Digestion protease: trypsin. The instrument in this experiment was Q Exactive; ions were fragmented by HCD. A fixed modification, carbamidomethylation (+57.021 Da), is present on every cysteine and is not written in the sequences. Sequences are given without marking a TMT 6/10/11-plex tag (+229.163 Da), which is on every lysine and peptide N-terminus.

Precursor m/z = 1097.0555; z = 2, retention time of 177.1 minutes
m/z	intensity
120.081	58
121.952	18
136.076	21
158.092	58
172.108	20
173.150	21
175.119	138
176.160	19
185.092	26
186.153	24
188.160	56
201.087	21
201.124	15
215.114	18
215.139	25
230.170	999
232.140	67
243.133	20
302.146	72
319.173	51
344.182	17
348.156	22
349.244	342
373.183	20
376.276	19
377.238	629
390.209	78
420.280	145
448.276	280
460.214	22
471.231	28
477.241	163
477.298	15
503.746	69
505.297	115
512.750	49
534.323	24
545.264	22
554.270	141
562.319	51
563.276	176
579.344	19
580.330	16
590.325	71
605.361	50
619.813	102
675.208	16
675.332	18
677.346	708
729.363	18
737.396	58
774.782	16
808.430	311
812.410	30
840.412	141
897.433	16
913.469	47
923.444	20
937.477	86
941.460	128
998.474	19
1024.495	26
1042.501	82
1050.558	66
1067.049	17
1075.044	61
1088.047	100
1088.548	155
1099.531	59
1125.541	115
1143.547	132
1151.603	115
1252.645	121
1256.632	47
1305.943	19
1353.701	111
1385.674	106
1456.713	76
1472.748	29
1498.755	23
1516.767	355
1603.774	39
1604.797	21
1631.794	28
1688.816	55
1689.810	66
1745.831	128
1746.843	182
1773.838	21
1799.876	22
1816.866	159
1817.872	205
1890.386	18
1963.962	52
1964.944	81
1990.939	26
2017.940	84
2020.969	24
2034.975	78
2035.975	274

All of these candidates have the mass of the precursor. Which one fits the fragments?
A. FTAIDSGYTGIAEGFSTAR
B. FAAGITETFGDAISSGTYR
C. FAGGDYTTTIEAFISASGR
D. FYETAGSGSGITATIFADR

It is C, FAGGDYTTTIEAFISASGR.

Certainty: firm
Ion assignments: F immonium at 120.081 | Y immonium at 136.076 | y1-NH3 at 158.092 | y1 at 175.119 | internal EA at 201.087 | internal IS at 201.124 | y2-NH3 at 215.114 | internal TI at 215.139 | whole tag at 230.170 | y2 at 232.140 | internal IE at 243.133 | y3-NH3 at 302.146 | y3 at 319.173 | internal TIE at 344.182 | internal EAF at 348.156 | a1 at 349.244 | y4-NH3 at 373.183 | b1 at 377.238 | y4 at 390.209 | a2 at 420.280 | b2 at 448.276 | y5-NH3 at 460.214 | y5 at 477.241 | a3 at 477.298 | b3 at 505.297 | a4 at 534.323 | b4 at 562.319 | y6 at 590.325 | b5 at 677.346 | y7 at 737.396 | y8 at 808.430 | a6 at 812.410 | b6 at 840.412 | b7-H2O at 923.444 | y9 at 937.477 | b7 at 941.460 | b8-H2O at 1024.495 | b8 at 1042.501 | y10 at 1050.558 | precursor-H2O^2 at 1088.047 | precursor-NH3^2 at 1088.548 | b9-H2O at 1125.541 | b9 at 1143.547 | y11 at 1151.603 | y12 at 1252.645 | b10 at 1256.632 | y13 at 1353.701 | b11 at 1385.674 | b12 at 1456.713 | y14-H2O at 1498.755 | y14 at 1516.767 | b13 at 1603.774 | y15 at 1631.794 | y16 at 1688.816 | y16 isotope at 1689.810 | y17 at 1745.831 | y17 isotope at 1746.843 | y18 at 1816.866 | y18 isotope at 1817.872